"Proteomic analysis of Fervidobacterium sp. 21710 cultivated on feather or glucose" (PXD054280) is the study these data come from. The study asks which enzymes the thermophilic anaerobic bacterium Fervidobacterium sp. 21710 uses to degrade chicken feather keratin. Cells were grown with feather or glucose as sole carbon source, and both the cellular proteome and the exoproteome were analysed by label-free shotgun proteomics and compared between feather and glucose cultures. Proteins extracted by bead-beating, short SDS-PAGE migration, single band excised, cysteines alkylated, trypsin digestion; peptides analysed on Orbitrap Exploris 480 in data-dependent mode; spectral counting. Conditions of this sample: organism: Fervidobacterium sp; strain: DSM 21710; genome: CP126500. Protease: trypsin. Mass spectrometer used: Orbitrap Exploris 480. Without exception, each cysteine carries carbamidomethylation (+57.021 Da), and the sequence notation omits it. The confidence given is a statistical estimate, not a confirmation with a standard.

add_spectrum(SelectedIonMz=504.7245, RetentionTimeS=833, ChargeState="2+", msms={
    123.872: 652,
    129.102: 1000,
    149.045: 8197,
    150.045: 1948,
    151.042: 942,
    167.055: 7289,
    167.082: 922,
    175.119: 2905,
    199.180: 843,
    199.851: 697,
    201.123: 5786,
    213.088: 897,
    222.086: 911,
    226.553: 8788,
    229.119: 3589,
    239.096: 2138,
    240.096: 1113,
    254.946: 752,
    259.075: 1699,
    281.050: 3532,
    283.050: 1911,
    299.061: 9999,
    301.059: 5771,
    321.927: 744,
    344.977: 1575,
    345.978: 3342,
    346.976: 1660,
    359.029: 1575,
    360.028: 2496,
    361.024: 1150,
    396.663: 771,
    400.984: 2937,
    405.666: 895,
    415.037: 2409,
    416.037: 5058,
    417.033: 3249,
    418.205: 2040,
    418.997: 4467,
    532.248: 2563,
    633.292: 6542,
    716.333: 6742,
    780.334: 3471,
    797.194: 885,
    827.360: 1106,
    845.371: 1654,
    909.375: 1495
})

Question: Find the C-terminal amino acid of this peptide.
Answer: Arginine, R.

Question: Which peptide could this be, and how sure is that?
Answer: VEM(+15.99)TNNER
Match confidence: almost certain

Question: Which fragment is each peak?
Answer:
m/z 175.119: y1
m/z 418.205: y3
m/z 532.248: y4
m/z 633.292: y5
m/z 780.334: y6
m/z 909.375: y7
m/z 229.119: b2
m/z 716.333: y6-CH4SO
m/z 845.371: y7-CH4SO
m/z 201.123: a2